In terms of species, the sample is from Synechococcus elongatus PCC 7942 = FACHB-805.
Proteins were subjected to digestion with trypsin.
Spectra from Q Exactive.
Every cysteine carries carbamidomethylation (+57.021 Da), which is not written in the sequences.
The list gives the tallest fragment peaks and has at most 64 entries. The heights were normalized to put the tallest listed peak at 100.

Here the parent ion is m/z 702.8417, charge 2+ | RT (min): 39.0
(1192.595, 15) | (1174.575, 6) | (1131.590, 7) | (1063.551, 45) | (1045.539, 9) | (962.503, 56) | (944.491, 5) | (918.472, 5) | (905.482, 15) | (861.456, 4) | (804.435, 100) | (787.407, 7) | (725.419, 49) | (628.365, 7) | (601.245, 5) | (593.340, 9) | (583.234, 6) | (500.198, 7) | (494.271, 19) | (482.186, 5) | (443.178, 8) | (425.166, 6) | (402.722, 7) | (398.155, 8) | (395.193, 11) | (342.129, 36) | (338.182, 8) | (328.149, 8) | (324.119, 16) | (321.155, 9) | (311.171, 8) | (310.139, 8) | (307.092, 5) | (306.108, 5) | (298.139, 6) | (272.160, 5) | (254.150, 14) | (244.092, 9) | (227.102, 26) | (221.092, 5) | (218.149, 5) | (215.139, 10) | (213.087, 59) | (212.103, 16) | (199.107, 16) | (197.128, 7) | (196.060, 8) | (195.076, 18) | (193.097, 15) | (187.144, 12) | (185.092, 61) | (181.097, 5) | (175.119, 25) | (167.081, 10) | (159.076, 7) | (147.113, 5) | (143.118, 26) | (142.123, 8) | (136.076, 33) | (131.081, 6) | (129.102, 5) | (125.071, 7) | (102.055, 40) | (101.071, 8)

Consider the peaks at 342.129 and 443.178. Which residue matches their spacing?
The match is threonine (T): gap 101.049, residue mass 101.048.

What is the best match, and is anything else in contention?
DPETGTPNVGVYR
Est. probability: 0.99
Could also be: none in contention

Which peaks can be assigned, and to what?
y7 804.435; a2 185.092; b2 213.087; y9 962.503; y10 1063.551; Imm-E 102.055; b3 342.129; Imm-Y 136.076; int. PE 227.102; y1 175.119; y4 494.271; b2-H2O 195.076; b3-H2O 324.119; int. TP 199.107; int. PN 212.103; y11 1192.595; y8 905.482; y2-NH3 321.155; y5 593.340; y10-H2O 1045.539; int. PET-H2O 310.139; b4 443.178; int. PNV 311.171; y2 338.182; int. PET 328.149; y7++ 402.722; int. TG 159.076; y7-NH3 787.407; b5 500.198; b4-H2O 425.166; y11-H2O 1174.575; b6-H2O 583.234; int. TG-CO 131.081; y9-H2O 944.491; b6 601.245; b5-H2O 482.186; int. TP-H2O 181.097

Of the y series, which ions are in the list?
y1, y2, y4, y5, y7, y8, y9, y10 and y11.